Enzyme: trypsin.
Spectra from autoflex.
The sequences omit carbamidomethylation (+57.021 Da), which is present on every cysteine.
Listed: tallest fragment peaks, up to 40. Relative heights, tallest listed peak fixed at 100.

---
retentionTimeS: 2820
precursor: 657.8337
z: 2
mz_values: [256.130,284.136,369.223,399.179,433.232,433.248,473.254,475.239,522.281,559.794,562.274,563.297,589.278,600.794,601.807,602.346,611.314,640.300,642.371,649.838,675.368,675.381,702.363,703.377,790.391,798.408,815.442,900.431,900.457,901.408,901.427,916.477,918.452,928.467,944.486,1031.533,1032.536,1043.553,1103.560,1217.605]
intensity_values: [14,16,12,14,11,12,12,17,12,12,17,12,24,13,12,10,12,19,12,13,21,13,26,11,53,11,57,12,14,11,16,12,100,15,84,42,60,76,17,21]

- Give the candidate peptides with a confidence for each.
  PWIQDIEGASAK (99%)

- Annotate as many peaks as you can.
  * 433.248 = y5
* 562.274 = y6
* 675.368 = y7
* 790.391 = y8
* 918.452 = y9
* 1031.533 = y10
* 1217.605 = y11
* 284.136 = b2
* 640.300 = b5
* 900.431 = y9-H2O
* 901.427 = y9-NH3
* 600.794 = y11-NH3++
* 369.223 = a3

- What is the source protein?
  Semaphorin-4B (SEMA4B, Q9NPR2), residues 564 to 575.

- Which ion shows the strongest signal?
  Peak at m/z 918.452, assigned y9: the last 9 residues (QDIEGASAK), charge 1+.

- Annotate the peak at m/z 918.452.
  m/z 918.452 is due to y9, that is, the last 9 residues (QDIEGASAK), charge 1+.

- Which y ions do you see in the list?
  y5, y6, y7, y8, y9, y10 and y11.